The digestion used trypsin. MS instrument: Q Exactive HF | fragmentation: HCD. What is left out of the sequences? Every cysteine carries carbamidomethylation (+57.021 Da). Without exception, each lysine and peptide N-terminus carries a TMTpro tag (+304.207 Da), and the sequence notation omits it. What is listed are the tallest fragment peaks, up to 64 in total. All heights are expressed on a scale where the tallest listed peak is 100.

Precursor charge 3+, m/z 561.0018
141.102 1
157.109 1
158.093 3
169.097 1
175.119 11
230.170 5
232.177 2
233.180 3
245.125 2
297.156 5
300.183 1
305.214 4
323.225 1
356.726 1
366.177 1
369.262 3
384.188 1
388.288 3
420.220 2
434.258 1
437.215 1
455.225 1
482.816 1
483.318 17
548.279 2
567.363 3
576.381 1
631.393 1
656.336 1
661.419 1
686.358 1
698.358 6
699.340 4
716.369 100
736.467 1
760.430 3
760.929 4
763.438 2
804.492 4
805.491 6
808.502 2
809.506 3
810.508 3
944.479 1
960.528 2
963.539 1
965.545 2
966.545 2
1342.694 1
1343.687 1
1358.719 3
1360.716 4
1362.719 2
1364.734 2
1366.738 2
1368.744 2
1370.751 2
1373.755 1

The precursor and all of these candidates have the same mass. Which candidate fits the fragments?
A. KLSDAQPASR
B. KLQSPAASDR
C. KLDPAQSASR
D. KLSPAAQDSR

KLDPAQSASR, listed as C.

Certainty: very high, 99%
Interpreted peaks: 175.119 [y1+ +R], 420.220 [y4+ +SAS], 548.279 [y5+ +Q], 716.369 [y7+ +PA], 944.479 [y9+ +LD], 369.262 [b1++ +K], 483.318 [b3++ +LD], 567.363 [b5++ +PA], 631.393 [b6++ +Q], 157.109 [y1-H2O+], 158.093 [y1-NH3+], 245.125 [y2-NH3+], 698.358 [y7-H2O+], 699.340 [y7-NH3+], 141.102 [internal PA-CO], 169.097 [internal PA], 297.156 [internal PAQ], 384.188 [internal PAQS], 455.225 [internal PAQSA], 305.214 [cleaved tag]